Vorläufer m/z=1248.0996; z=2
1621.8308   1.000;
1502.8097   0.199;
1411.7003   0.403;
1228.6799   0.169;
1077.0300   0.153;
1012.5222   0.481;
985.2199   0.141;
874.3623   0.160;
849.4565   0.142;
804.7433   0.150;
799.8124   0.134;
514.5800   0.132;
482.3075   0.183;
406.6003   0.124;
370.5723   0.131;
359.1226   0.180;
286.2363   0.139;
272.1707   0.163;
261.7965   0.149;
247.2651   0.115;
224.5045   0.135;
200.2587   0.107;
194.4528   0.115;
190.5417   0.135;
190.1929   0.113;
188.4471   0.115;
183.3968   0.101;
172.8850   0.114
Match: GFDPGASNGAPIGGGIDYGFYPIPR
Probability correct: 90%
Also possible: none in contention
PTMs: none
Matched intensity: 47%
Ion assignments: 272.1707 = y(2), 482.3075 = y(4), 849.4565 = y(7), 1012.5222 = y(8), 1411.7003 = y(13), 1621.8308 = y(15), 874.3623 = b(10)

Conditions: Derived from Flavobacterium johnsoniae UW101. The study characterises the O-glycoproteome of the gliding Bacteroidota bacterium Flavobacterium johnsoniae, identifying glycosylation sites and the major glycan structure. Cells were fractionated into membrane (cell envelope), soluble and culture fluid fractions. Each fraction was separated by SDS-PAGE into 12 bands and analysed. Recorded for this sample: strain: UW101; extract: SDS-PAGE gel bands, trypsin digest. Proteins were cut into peptides with trypsin. Run on Orbitrap Fusion Lumos.